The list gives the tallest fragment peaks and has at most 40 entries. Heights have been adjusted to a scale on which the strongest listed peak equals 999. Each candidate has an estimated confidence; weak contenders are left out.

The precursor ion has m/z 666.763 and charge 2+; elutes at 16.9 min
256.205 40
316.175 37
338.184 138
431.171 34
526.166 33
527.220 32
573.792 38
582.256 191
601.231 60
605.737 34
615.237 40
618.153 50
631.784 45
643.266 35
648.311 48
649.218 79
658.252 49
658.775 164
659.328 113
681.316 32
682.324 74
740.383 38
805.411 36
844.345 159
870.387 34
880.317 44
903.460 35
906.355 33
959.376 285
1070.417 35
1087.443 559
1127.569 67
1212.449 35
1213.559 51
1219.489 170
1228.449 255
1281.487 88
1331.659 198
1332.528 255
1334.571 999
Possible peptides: {"NMQDM[+31.9898]VEDYR": "90%"}
Modifications: dioxidation on M5; Monoisotopic mass: 1331.5122 Da; Share of listed intensity explained: 33%; Cleavages seen: 7 of 9; From protein: Keratin, type II cytoskeletal 1 (KRT1, P04264); Protein's organism: Homo sapiens; Neutral mass: 1331.511 Da
Annotated peaks: 1087.443 (y8), 959.376 (y7), 582.256 (y4), 844.345 (y6), 338.184 (y2), 601.231 (y9-NH3^2), 658.252 (precursor-NH3^2), 880.317 (b7), 1070.417 (y8-NH3), 681.316 (y5)

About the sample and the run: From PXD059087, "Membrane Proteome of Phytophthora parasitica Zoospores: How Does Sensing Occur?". The biological source of the sample is Phytophthora nicotianae. Recorded for this sample: material: zoospore cell body membrane fraction; time: zoospore stage; medium: V8 liquid medium, then 2% water agar for 7 days, zoospores released in water; extract: membrane-enriched (Mem-PER), SDS-PAGE gel band in-gel tryptic digest. Digestion enzyme: trypsin. The spectra were recorded on timsTOF Pro.